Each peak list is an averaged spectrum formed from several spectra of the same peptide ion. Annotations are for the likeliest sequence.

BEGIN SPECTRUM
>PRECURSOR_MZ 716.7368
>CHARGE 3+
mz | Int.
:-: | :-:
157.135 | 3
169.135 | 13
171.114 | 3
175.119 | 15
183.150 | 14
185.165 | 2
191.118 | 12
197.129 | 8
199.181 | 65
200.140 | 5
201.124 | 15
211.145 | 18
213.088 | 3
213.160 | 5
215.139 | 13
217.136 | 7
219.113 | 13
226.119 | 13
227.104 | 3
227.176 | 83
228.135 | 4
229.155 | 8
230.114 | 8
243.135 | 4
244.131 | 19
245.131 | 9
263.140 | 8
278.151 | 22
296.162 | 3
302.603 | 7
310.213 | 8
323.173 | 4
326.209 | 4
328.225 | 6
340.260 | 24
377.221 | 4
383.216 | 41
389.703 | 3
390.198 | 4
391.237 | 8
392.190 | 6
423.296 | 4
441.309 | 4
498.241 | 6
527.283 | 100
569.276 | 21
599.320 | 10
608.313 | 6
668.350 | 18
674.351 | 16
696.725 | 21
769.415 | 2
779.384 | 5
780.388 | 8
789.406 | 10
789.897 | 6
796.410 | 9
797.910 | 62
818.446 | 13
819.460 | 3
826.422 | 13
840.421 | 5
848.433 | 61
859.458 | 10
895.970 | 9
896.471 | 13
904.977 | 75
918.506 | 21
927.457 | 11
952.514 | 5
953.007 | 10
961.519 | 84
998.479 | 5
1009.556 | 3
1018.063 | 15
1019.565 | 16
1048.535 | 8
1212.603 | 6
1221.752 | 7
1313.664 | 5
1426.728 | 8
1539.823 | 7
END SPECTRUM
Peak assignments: 175.119 = y1 | 383.216 = y3 | 498.241 = y4 | 569.276 = y5 | 668.350 = y6 | 796.410 = y7 | 927.457 = y8 | 998.479 = y9 | 797.910 = y14²⁺ | 848.433 = y15²⁺ | 904.977 = y16²⁺ | 961.519 = y17²⁺ | 1018.063 = y18²⁺ | 227.176 = b2 | 340.260 = b3 | 1221.752 = b11 | 779.384 = y7-NH3 | 389.703 = y7-H2O²⁺ | 390.198 = y7-NH3²⁺ | 789.406 = y14-NH3²⁺ | 895.970 = y16-H2O²⁺ | 896.471 = y16-NH3²⁺ | 952.514 = y17-H2O²⁺ | 953.007 = y17-NH3²⁺ | 1009.556 = y18-NH3²⁺ | 199.181 = a2 | 171.114 = internal VA | 197.129 = internal LT-H2O | 200.140 = internal QV-CO | 215.139 = internal LT | 228.135 = internal QV | 243.135 = internal EL | 310.213 = internal ILT-H2O | 328.225 = internal ILT | 441.309 = internal LILT | 789.897 = y14-NH3²⁺+i
Rank 1: ILILTPTRELAMQVADHAR (0.99)
Modifications: none | Monoisotopic mass: 2147.1885 Da | Share of listed intensity explained: 58% | Bonds covered: 13 of 18 | Order not shown by the fragments: P6-L10, H17-A18

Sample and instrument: The sample comes from Escherichia coli. The peptide ions were fragmented by HCD.